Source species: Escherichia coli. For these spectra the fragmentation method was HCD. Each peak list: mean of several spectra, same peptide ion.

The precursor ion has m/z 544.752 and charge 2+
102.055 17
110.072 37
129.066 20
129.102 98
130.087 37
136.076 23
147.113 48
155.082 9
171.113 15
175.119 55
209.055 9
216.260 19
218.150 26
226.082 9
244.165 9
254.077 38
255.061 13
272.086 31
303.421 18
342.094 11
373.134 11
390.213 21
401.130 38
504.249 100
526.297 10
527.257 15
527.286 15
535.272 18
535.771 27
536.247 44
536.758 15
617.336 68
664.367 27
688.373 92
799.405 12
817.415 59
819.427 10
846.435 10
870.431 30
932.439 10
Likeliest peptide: [+42.0106]-NDEALNSQR [99%]
Molecular formula: C42H69N15O19
Theoretical neutral mass: 1087.4894 Da
Matched intensity: 55%
Bonds covered: 7 of 8
From protein: UPF0227 protein YcfP (ycfP, P0A8E1)
Protein positions: 134-142
Taxon: Escherichia coli
Assignments: 102.055: imm. E, 129.066: a1, 175.119: y1, 254.077: b2-H2O, 255.061: b2-NH3, 272.086: b2, 373.134: a3, 390.213: y3, 401.130: b3, 504.249: y4, 536.247: parent-NH3^2, 536.758: parent-NH3^2 13C, 617.336: y5, 688.373: y6, 799.405: y7-H2O, 817.415: y7, 932.439: y8